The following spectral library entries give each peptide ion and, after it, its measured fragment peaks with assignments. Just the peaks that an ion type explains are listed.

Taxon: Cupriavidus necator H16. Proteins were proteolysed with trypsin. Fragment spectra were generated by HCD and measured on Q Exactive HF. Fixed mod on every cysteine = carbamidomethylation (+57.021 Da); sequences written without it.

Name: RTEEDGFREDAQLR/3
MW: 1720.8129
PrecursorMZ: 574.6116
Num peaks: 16
120.081 9 imm F
158.092 5 y1-NH3
175.119 23 y1
487.299 10 y4
546.284 100 y9++
568.610 5 precursor-H2O+++
568.939 39 precursor-NH3+++
603.797 6 y10++
618.266 23 b10++
631.268 47 b5
653.786 7 b11++
688.291 7 b6
717.814 7 b12++
731.370 6 y6
774.355 7 b13++
783.362 8 y13++
Estimated probability: 0.99

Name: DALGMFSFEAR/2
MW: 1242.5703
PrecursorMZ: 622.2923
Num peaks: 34
86.097 100 imm L/I
88.040 3 a1
102.055 2 imm E
104.053 11 imm M
120.081 16 imm F
143.118 2 int(LG-CO)
157.134 5 int(AL-CO)
158.092 2 y1-NH3
159.077 21 a2
171.113 4 int(LG)
175.119 13 y1
185.129 5 int(AL)
187.072 35 b2
235.108 2 int(FS)
242.150 2 int(ALG)
246.156 14 y2
272.163 3 a3
282.145 2 b3-H2O
300.155 10 b3
302.153 2 int(LGM)
339.168 1 b4-H2O
357.177 15 b4
375.198 4 y3
460.223 2 a5
488.217 2 b5
522.268 6 y4
609.299 29 y5
613.287 2 precursor-H2O++
739.344 1 y6-NH3
756.368 52 y6
887.408 20 y7
926.417 2 y8-H2O
944.430 77 y8
1057.514 8 y9
Estimated probability: 0.99

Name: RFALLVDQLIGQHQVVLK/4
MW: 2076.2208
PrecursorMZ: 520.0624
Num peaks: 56
147.113 12 y1
157.134 5 int(AL-CO)
185.128 2 int(AL)
185.165 4 int(LV-CO)
187.108 2 int(VD-CO)
199.181 6 int(LL-CO)
213.160 3 int(LV)
214.155 3 int(QL-CO)
215.103 8 int(VD)
227.176 3 int(LL)
228.134 2 int(QV)
242.150 2 int(QL)
242.186 2 y2-H2O
244.093 31 int(DQ)
260.197 15 y2
266.125 2 int(QH)
328.187 2 int(LVD)
343.161 6 int(VDQ)
347.219 2 a3
357.177 16 int(DQL)
359.265 7 y3
362.229 4 y6++
375.214 13 b3
417.746 2 y7-NH3++
426.259 2 y7++
446.258 2 y8-NH3++
451.203 3 int(GQHQ)
454.769 18 y8++
456.244 2 int(LVDQ)
458.335 3 y4
460.303 17 a4
464.261 2 int(HQVV)
470.262 2 int(DQLI)
488.298 68 b4
511.311 27 y9++
567.854 15 y10++
573.387 24 a5
586.391 6 y5
601.382 100 b5
623.370 12 y11-NH3++
631.882 6 y11++
672.455 8 a6
680.391 2 y12-H2O++
680.886 3 y12-NH3++
689.396 22 y12++
700.451 17 b6
723.451 12 y6
738.931 6 y13++
739.430 6 y13++ 13C
815.477 10 b7
851.509 3 y7
891.496 2 y8-NH3
908.531 33 y8
943.535 10 b8
1021.615 15 y9
1134.695 5 y10
Estimated probability: 0.99

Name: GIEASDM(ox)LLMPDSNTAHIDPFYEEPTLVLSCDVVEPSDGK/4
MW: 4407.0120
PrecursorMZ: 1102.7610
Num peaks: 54
312.191 5 int(PTL)
319.161 5 y3
363.096 8 int(SCD)
371.192 2 b4
406.192 5 y4
411.260 5 int(PTLV)
422.155 2 int(YEE)
462.165 4 int(SCDV)
476.180 6 int(LSCD)
485.235 7 y5-H2O
503.246 100 y5
524.343 2 int(PTLVL)
537.232 2 int(PFYE)
614.278 17 y6-H2O
632.288 31 y6
666.276 4 int(PFYEE)
702.275 3 b7-H2O
720.286 3 b7
731.357 21 y7
769.372 2 b8-CH4SO
805.375 2 a8
815.358 3 b8-H2O
830.426 8 y8
833.370 10 b8
858.432 3 y16++
882.458 3 b9-CH4SO
918.462 3 a9
928.445 5 b9-H2O
945.451 12 y9
946.456 23 b9
1013.498 3 b10-CH4SO
1049.499 3 a10
1059.483 5 b10-H2O
1077.495 23 b10
1105.482 18 y10
1136.518 6 b21++
1174.501 3 y11-H2O
1192.515 40 y11
1218.048 5 b22++
1282.570 5 b23++
1287.588 3 y12-H2O
1289.576 2 b12
1305.599 27 y12
1338.587 3 b24-NH3++
1347.092 11 b24++
1358.600 4 b13-H2O
1404.667 13 y13
1437.139 4 b26-H2O++
1446.141 3 b26++
1494.179 2 b27-NH3++
1502.682 2 b27++
1517.751 2 y14
1552.222 2 b28++
1715.856 4 y16
Estimated probability: 0.99